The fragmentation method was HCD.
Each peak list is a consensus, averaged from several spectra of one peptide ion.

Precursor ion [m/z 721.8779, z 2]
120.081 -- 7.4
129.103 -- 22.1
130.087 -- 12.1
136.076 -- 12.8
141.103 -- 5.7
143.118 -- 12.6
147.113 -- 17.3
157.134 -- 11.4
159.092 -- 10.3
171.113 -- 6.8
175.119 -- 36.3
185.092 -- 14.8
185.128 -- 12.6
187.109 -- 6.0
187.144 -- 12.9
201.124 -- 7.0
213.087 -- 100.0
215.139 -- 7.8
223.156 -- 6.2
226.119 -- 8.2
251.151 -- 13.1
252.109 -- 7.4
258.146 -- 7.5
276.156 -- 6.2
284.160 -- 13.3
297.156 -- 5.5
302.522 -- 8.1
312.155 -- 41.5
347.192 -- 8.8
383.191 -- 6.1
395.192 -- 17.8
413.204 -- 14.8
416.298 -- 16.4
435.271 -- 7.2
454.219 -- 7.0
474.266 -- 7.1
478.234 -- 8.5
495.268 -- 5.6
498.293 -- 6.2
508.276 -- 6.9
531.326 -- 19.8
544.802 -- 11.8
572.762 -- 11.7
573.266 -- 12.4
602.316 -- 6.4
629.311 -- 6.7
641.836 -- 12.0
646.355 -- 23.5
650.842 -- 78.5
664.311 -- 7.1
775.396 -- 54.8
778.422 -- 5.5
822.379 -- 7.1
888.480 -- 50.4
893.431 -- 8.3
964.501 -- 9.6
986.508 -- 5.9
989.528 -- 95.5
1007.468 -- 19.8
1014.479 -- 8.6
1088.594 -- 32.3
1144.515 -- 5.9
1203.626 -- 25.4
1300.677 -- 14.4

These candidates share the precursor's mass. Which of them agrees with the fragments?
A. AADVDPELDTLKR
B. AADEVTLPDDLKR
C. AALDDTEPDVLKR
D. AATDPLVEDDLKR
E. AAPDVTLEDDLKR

Candidate E: AAPDVTLEDDLKR. Tally of matched b and y ions: 4 for A, 6 for B, 4 for C, 7 for D and 14 for E.

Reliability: near certain
Interpreted peaks: y1 175.12, internal-PD-CO 185.09, internal-TL-CO 187.14, internal-VT 201.12, internal-PD 213.09, internal-TL 215.14, internal-PDV 312.16, internal-APDV 383.19, internal-PDVT 413.20, y3 416.30, y8²⁺ 495.27, y4 531.33, y9²⁺ 544.80, y10²⁺ 602.32, y11-H2O²⁺ 641.84, y5 646.36, y11²⁺ 650.84, y6 775.40, y7 888.48, y8 989.53, y9 1088.59, y10 1203.63, y11 1300.68